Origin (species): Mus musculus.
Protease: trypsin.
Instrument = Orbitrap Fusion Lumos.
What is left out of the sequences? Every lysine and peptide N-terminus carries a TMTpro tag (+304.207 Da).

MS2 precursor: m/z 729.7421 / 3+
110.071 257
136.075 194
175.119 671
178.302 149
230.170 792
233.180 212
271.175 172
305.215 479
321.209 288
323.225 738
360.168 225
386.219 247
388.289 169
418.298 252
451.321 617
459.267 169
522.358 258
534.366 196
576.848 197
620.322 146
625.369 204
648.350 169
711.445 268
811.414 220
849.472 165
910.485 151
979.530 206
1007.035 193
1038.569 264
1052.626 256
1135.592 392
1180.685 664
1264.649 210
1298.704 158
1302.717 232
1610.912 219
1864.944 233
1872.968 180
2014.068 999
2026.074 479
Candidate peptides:
#1 GEKEQPVYAMTGLR: very high
Mods: only the fixed ones | Elemental formula: C84[13C]14H161N21[15N]4O28S | Precursor error: +1.4 ppm | From protein: Acylglycerol kinase, mitochondrial (Agk, Q9ESW4) | Precursor neutral mass: 2186.204 Da | Residues the ladder does not order: G1-K3, M10-L13
Assignments:
136.075,Y immonium
175.119,y1+
271.175,y2-NH3+
305.215,intact tag
648.350,y6+
811.414,y7+
910.485,y8+
1052.626,b4+
1135.592,y10+
1180.685,b5+
1264.649,y11+
1610.912,b9+